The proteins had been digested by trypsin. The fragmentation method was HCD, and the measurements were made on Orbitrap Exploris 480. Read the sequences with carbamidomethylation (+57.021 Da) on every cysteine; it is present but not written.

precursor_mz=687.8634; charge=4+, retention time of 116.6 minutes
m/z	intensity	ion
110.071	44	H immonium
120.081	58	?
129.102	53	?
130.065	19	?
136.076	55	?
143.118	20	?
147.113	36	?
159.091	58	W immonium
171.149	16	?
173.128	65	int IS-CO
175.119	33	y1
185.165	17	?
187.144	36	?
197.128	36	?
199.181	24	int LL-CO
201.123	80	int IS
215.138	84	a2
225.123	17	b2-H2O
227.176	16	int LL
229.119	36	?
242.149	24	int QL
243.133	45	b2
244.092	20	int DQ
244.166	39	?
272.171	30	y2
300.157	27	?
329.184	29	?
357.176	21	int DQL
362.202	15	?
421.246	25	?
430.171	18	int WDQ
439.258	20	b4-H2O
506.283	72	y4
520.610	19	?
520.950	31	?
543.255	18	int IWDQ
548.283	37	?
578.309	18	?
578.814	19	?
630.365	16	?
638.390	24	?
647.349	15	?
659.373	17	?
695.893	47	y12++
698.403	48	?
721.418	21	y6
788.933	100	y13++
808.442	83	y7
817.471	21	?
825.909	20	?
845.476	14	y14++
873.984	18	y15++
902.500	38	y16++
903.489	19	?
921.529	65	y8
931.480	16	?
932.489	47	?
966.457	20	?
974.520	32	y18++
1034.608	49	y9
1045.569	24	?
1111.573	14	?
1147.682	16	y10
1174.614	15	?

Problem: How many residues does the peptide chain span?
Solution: Number of residues: 26.

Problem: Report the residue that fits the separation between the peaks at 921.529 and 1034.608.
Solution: gap=113.079; residue=leucine or isoleucine (L/I); residue mass=113.084

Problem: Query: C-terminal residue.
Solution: R = arginine.

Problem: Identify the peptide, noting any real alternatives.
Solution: ELLTAGSEGSGGIWDQLLISSKPHPR
Reliability: 99%
Next best: nothing close